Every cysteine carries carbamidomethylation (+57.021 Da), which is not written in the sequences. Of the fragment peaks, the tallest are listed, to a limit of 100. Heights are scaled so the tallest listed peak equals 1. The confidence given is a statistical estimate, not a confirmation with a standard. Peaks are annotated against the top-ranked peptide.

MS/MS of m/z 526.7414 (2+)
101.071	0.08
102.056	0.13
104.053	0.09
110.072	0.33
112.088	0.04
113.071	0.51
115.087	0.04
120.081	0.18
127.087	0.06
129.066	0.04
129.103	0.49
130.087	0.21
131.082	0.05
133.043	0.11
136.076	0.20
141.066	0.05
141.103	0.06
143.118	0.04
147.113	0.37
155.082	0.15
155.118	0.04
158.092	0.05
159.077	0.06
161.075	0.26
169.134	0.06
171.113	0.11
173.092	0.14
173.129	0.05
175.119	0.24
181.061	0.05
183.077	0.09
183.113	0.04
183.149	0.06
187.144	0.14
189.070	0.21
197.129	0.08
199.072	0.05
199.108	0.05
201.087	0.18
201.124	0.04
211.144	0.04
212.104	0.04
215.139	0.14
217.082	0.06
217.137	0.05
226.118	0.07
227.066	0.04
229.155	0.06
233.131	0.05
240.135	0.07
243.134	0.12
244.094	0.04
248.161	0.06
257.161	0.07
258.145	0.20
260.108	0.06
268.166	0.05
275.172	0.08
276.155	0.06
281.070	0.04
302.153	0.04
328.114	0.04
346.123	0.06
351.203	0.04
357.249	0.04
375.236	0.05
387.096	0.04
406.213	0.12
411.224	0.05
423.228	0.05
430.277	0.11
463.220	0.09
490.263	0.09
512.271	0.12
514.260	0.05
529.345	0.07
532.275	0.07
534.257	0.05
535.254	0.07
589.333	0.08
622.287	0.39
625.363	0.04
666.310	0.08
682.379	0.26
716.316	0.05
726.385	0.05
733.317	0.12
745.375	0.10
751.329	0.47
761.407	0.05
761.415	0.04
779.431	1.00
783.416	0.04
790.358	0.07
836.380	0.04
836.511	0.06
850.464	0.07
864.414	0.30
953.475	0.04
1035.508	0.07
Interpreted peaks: y1+ +K = 147.113, y2+ +Q = 275.172, y3+ +M = 406.213, y4+ +E = 535.254, y5+ +S = 622.287, y6+ +E = 751.329, y7+ +I = 864.414, b2+ +GM = 189.070, b3+ +I = 302.153, y1-H2O+ = 129.103, y1-NH3+ = 130.087, y2-H2O+ = 257.161, y2-NH3+ = 258.145, y6-H2O+ = 733.317, a2+ = 161.075, internal ESE-H2O = 328.114, internal ESE = 346.123, imm. Q = 101.071, imm. E = 102.056, imm. M = 104.053
Candidate peptides:
- GMIESEMQK, very high
Mods: none
Theoretical neutral mass: 1051.4678 Da
Mass error: +0.4 ppm
Cleavages seen: 7 of 8
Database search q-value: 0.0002
Source protein: FACT complex subunit (Tb03.5L5.860, Q580R3)
Position in protein: 176-184
Precursor neutral mass: 1051.468 Da

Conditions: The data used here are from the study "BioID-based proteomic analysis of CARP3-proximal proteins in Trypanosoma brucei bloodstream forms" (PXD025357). The origin of the sample is Trypanosoma brucei. Conditions of this sample: material: cells; time: bloodstream form. The peptides result from digestion with trypsin. Instrument of acquisition: Q Exactive. Fragment peaks have been charge-reduced to 1+ wherever their charge could be determined.